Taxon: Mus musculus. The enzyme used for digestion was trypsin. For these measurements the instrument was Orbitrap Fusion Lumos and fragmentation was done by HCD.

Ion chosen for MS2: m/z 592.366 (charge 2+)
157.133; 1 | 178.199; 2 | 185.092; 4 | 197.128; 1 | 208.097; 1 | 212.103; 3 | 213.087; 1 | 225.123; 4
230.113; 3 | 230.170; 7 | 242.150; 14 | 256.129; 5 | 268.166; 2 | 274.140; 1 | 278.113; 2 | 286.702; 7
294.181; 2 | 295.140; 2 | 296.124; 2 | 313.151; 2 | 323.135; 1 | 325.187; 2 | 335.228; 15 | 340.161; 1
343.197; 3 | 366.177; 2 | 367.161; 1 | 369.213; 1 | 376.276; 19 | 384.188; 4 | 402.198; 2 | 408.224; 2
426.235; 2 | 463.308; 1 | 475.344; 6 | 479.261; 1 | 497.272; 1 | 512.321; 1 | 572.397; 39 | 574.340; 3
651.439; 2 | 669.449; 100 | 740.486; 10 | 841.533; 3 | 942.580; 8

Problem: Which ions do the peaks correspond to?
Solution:
mz,ion
376.276,y1 +K[TMT6plex]
475.344,y2 +V
572.397,y3 +P
669.449,y4 +P
335.228,y4 2+
740.486,y5 +A
841.533,y6 +T
942.580,y7 +T
242.150,b2 +IQ
343.197,b3 +T
651.439,y4-H2O
225.123,b2-NH3
325.187,b3-H2O
426.235,b4-H2O
497.272,b5-H2O
197.128,PV internal
212.103,QT-H2O internal
230.113,QT internal
256.129,TTA-H2O internal
274.140,TTA internal
294.181,PPV internal
402.198,QTTA internal
230.170,whole tag

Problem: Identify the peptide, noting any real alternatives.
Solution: IQTTAPPVK[TMT6plex]
Certainty: 0.99
Also possible: none

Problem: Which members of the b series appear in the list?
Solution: b2 and b3.

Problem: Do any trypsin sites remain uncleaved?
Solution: There are none.

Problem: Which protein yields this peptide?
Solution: NADPH--cytochrome P450 reductase (Por, P37040), residues 57 to 65.